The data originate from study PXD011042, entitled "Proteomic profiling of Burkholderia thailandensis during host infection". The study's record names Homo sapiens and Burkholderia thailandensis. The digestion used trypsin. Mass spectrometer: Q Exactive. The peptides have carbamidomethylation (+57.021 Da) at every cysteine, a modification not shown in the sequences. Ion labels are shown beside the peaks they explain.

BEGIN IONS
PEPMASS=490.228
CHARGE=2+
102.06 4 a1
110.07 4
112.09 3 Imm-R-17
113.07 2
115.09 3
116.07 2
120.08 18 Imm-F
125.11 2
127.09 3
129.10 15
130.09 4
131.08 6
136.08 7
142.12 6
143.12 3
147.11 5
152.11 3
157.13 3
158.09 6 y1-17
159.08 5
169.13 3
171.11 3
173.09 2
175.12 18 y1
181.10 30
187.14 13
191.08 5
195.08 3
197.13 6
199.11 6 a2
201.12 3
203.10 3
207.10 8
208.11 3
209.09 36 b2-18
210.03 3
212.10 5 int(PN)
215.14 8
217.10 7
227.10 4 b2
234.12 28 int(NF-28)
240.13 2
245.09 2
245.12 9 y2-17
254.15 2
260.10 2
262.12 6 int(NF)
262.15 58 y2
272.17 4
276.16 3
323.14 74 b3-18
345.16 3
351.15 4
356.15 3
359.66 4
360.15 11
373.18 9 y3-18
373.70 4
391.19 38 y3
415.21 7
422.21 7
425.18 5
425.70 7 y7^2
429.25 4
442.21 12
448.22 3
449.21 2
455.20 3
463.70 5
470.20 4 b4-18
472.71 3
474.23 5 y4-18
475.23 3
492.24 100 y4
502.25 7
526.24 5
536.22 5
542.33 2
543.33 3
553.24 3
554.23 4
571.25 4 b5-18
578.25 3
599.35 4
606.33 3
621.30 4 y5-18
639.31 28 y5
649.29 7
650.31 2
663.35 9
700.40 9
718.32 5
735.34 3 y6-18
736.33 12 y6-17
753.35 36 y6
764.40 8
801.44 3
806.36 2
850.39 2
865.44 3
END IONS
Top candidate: EPNFTESR
Match confidence: confident, 99%
PTMs: none; Formula: C41H62N12O16; Share of listed intensity explained: 59%; Protein match: phosphoenolpyruvate mutase (C7S16_4971, A0AAW9D033); Precursor neutral mass: 978.441 Da